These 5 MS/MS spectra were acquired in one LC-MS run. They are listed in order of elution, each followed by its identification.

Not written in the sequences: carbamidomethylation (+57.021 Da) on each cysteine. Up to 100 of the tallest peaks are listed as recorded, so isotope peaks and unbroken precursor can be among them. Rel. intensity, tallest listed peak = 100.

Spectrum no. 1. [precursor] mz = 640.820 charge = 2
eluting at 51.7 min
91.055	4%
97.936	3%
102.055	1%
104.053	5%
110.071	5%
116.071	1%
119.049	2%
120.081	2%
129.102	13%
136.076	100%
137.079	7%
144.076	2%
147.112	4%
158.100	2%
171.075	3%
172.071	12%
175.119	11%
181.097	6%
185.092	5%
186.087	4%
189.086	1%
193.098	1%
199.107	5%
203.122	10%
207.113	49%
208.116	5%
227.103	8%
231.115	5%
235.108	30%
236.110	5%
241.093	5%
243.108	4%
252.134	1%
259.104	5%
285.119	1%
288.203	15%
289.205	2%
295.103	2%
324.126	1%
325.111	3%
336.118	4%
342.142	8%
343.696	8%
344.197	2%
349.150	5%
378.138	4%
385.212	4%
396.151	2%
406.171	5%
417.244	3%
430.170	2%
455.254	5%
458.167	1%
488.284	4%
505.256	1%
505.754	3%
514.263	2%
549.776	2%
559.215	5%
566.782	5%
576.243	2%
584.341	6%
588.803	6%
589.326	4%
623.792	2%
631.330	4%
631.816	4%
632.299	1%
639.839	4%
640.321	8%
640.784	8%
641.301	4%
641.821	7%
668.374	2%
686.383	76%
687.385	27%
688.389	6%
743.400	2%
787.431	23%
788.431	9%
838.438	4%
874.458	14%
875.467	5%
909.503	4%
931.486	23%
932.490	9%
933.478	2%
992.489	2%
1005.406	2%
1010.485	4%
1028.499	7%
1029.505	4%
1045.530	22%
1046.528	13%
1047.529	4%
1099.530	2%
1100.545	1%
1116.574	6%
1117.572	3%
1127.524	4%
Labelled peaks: 175.12 [y1]; 288.20 [y2]; 417.24 [y3]; 488.28 [y4]; 589.33 [y5]; 686.38 [y6]; 343.70 [y6++]; 787.43 [y7]; 874.46 [y8]; 931.49 [y9]; 1045.53 [y10]; 1116.57 [y11]; 235.11 [b2]; 349.15 [b3]; 406.17 [b4]; 668.37 [y6-H2O]; 385.21 [y7-H2O++]; 1028.50 [y10-NH3]; 514.26 [y10-H2O++]; 1099.53 [y11-NH3]; 549.78 [y11-H2O++]; 576.24 [b6-H2O]; 207.11 [a2]; 640.32 [prec++]; 144.08 [int(NG-CO)]; 171.08 [int(ST-H2O)]; 172.07 [int(NG)]; 181.10 [int(TP-H2O)]; 186.09 [int(AN)]; 189.09 [int(ST)]; 199.11 [int(TP)]; 241.09 [int(NGS-H2O)]; 243.11 [int(ANG)]; 259.10 [int(NGS)]; 102.06 [immonium E]; 136.08 [immonium Y]; 137.08 [immonium Y M+1]; 208.12 [a2 M+1]; 236.11 [b2 M+1]; 289.21 [y2 M+1]; 344.20 [y6++ M+1]; 687.39 [y6 M+1]; 688.39 [y6 M+2]; 788.43 [y7 M+1]; 875.47 [y8 M+1]; 932.49 [y9 M+1]; 1029.51 [y10-NH3 M+1]; 1046.53 [y10 M+1]; 1047.53 [y10 M+2]; 1117.57 [y11 M+1]
Hits:
1) YANGSTPTAELR via the M+1 peak (almost certain, 99%)
Modifications: none; Protein match: succinate dehydrogenase (NEMVEDRAFT_v1g113343, A7SCJ3); Organism: Nematostella vectensis

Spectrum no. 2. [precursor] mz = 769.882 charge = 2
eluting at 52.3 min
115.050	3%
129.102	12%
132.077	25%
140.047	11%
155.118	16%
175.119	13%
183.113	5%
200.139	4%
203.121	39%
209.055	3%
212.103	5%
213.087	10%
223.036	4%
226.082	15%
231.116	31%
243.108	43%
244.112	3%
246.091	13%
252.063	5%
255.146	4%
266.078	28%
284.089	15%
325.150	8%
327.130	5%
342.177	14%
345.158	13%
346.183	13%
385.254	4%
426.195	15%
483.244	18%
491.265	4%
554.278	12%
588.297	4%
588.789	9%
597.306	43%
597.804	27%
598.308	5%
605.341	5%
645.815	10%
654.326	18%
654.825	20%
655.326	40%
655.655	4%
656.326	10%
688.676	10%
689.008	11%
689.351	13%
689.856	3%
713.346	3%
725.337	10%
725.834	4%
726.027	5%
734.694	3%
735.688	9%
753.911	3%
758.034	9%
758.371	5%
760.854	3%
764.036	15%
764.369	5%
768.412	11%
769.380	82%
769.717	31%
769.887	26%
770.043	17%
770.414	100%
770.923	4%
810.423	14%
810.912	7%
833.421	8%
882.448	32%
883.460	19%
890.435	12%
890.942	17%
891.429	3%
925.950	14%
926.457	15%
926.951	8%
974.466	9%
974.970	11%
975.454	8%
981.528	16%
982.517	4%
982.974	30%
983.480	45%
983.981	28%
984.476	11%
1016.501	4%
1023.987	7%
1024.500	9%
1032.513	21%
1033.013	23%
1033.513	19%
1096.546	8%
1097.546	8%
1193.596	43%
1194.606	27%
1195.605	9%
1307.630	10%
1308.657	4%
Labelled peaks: 175.12 [y1]; 346.18 [y3]; 483.24 [y4]; 554.28 [y5]; 655.33 [y6]; 882.45 [y8]; 981.53 [y9]; 491.27 [y9++]; 1096.55 [y10]; 1193.60 [y11]; 597.31 [y11++]; 1307.63 [y12]; 654.33 [y12++]; 231.12 [b2]; 345.16 [b3]; 588.30 [y11-H2O++]; 588.79 [y11-NH3++]; 645.82 [y12-NH3++]; 203.12 [a2]; 760.85 [prec-NH3++]; 769.38 [prec++]; 327.13 [int(NPD)]; 426.20 [int(NPDV)]; 597.80 [y11++ M+1]; 598.31 [y11++ M+2]; 654.83 [y12++ M+1]; 656.33 [y6 M+1]; 769.89 [prec++ M+1]; 883.46 [y8 M+1]; 1097.55 [y10 M+1]; 1194.61 [y11 M+1]; 1195.61 [y11 M+2]
Hits:
1) VMNPDVNITAHGNR via the M+1 peak (almost certain, 99%)
Modifications: none; Protein match: E1 ubiquitin-activating enzyme (NEMVEDRAFT_v1g129964, A7SSG6); Organism: Nematostella vectensis

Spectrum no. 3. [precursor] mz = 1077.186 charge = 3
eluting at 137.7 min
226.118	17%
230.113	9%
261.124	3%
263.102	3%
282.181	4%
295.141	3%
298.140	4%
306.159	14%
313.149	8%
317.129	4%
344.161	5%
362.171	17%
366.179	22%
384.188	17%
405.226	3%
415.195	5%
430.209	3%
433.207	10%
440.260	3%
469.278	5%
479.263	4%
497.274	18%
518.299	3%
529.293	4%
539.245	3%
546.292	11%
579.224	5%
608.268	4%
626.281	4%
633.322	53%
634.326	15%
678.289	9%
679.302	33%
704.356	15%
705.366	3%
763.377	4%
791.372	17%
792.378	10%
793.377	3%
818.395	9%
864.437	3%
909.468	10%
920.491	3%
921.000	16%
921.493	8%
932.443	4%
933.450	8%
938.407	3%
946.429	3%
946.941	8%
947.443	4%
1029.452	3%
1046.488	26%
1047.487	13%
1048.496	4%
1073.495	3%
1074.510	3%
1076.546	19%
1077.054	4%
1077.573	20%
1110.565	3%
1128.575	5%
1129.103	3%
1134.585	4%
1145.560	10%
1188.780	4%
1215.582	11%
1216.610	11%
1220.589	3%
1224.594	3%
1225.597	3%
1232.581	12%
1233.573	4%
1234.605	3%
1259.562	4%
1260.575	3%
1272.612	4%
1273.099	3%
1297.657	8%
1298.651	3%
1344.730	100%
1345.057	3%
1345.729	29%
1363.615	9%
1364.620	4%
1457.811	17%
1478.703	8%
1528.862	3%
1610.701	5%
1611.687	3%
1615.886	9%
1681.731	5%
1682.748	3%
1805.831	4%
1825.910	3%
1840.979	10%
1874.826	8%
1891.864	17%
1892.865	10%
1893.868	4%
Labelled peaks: 306.16 [y2]; 405.23 [y3]; 633.32 [y5]; 704.36 [y6]; 818.40 [y7]; 932.44 [y8]; 1046.49 [y9]; 1145.56 [y10]; 1232.58 [y11]; 1363.62 [y12]; 1610.70 [y14]; 1681.73 [y15]; 1891.86 [y17]; 946.43 [y17++]; 263.10 [b2]; 362.17 [b3]; 791.37 [b7]; 1029.45 [y9-NH3]; 1215.58 [y11-NH3]; 1874.83 [y17-NH3]; 344.16 [b3-H2O]; 763.38 [a7]; 282.18 [int(ALP)]; 317.13 [int(CGV)]; 415.20 [int(SVNN)]; 430.21 [int(VICG)]; 433.21 [int(PYTA)]; 546.29 [int(PYTAL)]; 634.33 [y5 M+1]; 705.37 [y6 M+1]; 792.38 [b7 M+1]; 793.38 [b7 M+2]; 933.45 [y8 M+1]; 1047.49 [y9 M+1]; 1048.50 [y9 M+2]; 1364.62 [y12 M+1]; 1682.75 [y15 M+1]; 1892.87 [y17 M+1]; 1893.87 [y17 M+2]
Hits:
1) FDVICGVPYTALPIASCMSVNNNAPMVMR via the M+2 peak (almost certain, 99%)
Modifications: only the fixed ones; Protein match: Uridine 5'-monophosphate synthase (NEMVEDRAFT_v1g81583, A7RH78); Organism: Nematostella vectensis

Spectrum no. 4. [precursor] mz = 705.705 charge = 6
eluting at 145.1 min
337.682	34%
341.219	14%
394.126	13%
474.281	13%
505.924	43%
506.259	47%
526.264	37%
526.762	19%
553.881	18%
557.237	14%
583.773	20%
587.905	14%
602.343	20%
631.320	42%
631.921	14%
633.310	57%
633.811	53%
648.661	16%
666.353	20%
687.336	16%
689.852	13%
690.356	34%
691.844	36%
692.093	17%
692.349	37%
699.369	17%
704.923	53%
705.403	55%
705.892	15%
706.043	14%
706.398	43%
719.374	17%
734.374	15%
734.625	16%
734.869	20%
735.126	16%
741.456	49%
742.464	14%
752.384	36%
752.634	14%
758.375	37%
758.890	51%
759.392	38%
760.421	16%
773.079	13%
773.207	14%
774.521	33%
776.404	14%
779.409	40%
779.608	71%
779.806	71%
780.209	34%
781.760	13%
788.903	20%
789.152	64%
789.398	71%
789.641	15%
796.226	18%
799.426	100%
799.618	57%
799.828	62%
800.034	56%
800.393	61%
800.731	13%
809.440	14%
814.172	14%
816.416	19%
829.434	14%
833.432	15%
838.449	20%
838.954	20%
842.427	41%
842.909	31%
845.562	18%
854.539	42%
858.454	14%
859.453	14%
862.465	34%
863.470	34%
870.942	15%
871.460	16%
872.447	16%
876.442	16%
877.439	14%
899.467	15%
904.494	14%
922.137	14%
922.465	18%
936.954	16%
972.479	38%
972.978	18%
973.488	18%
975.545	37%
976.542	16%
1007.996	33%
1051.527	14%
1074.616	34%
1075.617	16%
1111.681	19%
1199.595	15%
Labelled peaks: 337.68 [y5++]; 789.40 [y6]; 1051.53 [y8]; 526.26 [y8++]; 583.77 [y9++]; 633.31 [y10++]; 689.85 [y11++]; 758.38 [y12++]; 505.92 [y12+++]; 872.45 [y14++]; 936.95 [y15++]; 972.48 [y16++]; 648.66 [y16+++]; 1008.00 [y17++]; 1199.60 [y21++]; 876.44 [y23+++]; 922.14 [y24+++]; 506.26 [b5]; 862.47 [b8]; 975.55 [b9]; 1074.62 [b10]; 904.49 [b26+++]; 602.34 [b11-H2O++]; 394.13 [int(YDD)]; 526.76 [y8++ M+1]; 633.81 [y10++ M+1]; 690.36 [y11++ M+1]; 863.47 [b8 M+1]; 922.47 [y24+++ M+1]; 972.98 [y16++ M+1]; 973.49 [y16++ M+2]; 976.54 [b9 M+1]; 1075.62 [b10 M+1]
Hits:
1) SFVTAIKDLVFAGIHTKPSQAAAEIDHLVDVYDDIRDR via the M+3 peak (almost certain, 98%)
Modifications: none; Protein match: Endonuclease/exonuclease/phosphatase domain-containing protein (NEMVEDRAFT_v1g35381, A7RLW7); Organism: Nematostella vectensis

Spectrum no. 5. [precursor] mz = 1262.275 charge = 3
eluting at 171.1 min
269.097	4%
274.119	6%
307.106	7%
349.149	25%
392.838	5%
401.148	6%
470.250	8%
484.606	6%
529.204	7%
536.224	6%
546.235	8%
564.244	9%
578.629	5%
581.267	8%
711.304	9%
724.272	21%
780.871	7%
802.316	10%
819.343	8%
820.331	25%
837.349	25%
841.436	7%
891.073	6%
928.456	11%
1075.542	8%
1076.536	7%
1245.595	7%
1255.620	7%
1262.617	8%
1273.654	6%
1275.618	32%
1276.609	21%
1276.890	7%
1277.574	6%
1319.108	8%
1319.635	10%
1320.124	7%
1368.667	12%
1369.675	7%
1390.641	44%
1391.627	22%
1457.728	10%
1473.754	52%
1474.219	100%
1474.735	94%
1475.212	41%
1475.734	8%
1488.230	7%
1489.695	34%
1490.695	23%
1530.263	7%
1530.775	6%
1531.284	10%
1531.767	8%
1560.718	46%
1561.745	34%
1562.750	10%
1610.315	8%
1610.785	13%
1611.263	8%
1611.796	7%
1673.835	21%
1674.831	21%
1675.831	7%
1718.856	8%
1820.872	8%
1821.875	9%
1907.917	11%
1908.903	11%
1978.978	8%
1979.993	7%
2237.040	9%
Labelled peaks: 470.25 [y3]; 841.44 [y7]; 928.46 [y8]; 1075.54 [y9]; 1275.62 [y11]; 1390.64 [y12]; 1489.70 [y13]; 1560.72 [y14]; 780.87 [y14++]; 1673.84 [y15]; 1820.87 [y16]; 1907.92 [y17]; 1978.98 [y18]; 2237.04 [y20]; 1319.11 [y24++]; 1368.67 [y25++]; 1473.75 [y27++]; 1530.26 [y28++]; 1610.32 [y29++]; 349.15 [b3]; 564.24 [b5]; 724.27 [b6]; 837.35 [b7]; 546.24 [b5-H2O]; 819.34 [b7-H2O]; 820.33 [b7-NH3]; 1255.62 [prec-H2O+++]; 274.12 [int(CL)]; 1076.54 [y9 M+1]; 1490.70 [y13 M+1]; 1530.78 [y28++ M+1]; 1531.28 [y28++ M+2]; 1674.83 [y15 M+1]; 1675.83 [y15 M+2]; 1821.88 [y16 M+1]; 1979.99 [y18 M+1]
Hits:
1) SNFSQCLPIVSEAIEEASFLAVDAEFSGLNSHWK via the M+2 peak (almost certain, 99%)
Modifications: only the fixed ones

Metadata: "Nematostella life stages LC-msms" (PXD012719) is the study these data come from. The sample originates from Nematostella vectensis. The study compares proteomes, especially toxin abundances, across life stages of the sea anemone Nematostella vectensis. Unfertilized eggs (4 replicates) were re-run separately from other stages to avoid carry-over of abundant adult toxins, and one adult female sample was re-run for comparability with the earlier dataset. The proteins had been digested by trypsin. These are HCD spectra acquired on Q Exactive.